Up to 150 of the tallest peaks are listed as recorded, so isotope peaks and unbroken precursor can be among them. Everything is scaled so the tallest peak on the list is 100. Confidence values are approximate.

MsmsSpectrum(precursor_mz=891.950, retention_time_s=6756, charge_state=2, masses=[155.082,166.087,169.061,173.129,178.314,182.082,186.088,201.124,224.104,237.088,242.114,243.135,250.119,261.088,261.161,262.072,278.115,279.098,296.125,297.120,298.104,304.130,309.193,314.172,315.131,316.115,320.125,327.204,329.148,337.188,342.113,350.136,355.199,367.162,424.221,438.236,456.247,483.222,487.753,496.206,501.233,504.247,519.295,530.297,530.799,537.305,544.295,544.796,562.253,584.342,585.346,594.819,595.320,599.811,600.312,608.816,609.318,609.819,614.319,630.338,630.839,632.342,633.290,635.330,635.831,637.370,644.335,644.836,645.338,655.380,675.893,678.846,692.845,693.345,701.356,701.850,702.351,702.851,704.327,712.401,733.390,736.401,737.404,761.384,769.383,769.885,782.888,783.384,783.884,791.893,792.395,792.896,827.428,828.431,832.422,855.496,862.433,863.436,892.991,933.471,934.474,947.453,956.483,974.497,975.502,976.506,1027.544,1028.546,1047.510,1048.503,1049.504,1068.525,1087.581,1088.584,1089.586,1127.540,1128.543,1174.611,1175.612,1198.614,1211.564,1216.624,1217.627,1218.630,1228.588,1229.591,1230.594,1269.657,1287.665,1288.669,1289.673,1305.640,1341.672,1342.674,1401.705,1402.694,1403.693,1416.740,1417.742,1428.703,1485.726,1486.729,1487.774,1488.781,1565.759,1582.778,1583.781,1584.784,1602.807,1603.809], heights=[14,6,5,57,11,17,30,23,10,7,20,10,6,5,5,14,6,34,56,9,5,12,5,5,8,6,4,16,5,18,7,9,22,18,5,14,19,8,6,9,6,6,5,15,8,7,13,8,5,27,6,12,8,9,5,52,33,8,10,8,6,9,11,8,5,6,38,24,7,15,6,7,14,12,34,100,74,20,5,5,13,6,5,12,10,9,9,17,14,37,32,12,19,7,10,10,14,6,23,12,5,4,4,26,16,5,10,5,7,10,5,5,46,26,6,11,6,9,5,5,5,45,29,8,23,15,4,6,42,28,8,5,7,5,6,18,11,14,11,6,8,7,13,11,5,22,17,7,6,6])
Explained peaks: 182.082 (y1), 296.125 (y2), 367.162 (y3), 496.206 (y4), 1127.540 (y10), 1228.588 (y11), 1341.672 (y12), 1428.703 (y13), 1485.726 (y14), 1582.778 (y15), 791.893 (y15(2+)), 201.124 (b2), 355.199 (b4), 855.496 (b9), 1027.544 (b11), 1174.611 (b12), 1416.740 (b14), 1487.774 (b15), 278.115 (y2-H2O), 279.098 (y2-NH3), 350.136 (y3-NH3), 1211.564 (y11-NH3), 1565.759 (y15-NH3), 782.888 (y15-H2O(2+)), 783.384 (y15-NH3(2+)), 337.188 (b4-H2O), 424.221 (b5-H2O), 537.305 (b6-H2O), 173.129 (a2), 327.204 (a4), 224.104 (internal PGS-H2O), 242.114 (internal PGS), 297.120 (internal EAN-H2O), 314.172 (internal LEA), 315.131 (internal EAN), 320.125 (internal GDF), 456.247 (internal PGSIT), 584.342 (internal PGSITK), 585.346 (internal PGSITK M+1), 783.884 (y15-NH3(2+) M+1), 792.395 (y15(2+) M+1), 792.896 (y15(2+) M+2), 1028.546 (b11 M+1), 1128.543 (y10 M+1), 1175.612 (b12 M+1), 1229.591 (y11 M+1), 1230.594 (y11 M+2), 1342.674 (y12 M+1), 1417.742 (b14 M+1), 1486.729 (y14 M+1), 1488.781 (b15 M+1), 1583.781 (y15 M+1), 1584.784 (y15 M+2)
Peptide call: SLPGSITKAGDFLEANY
Estimated confidence: 0.99
Explained intensity: 36%; Bonds covered: 13 of 16; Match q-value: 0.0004; From protein: Complement C3 (C3, P01024); Position in protein: 1164-1180; Neutral mass: 1781.885 Da; Specificity: one end was not made by the enzyme

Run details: Organism(s): Homo sapiens. Sample details: method: Orbitrap Fusion Lumos, chymotrypsin digest, EThcD. Enzyme used for proteolysis: chymotrypsin. Fragment ions were generated by HCD.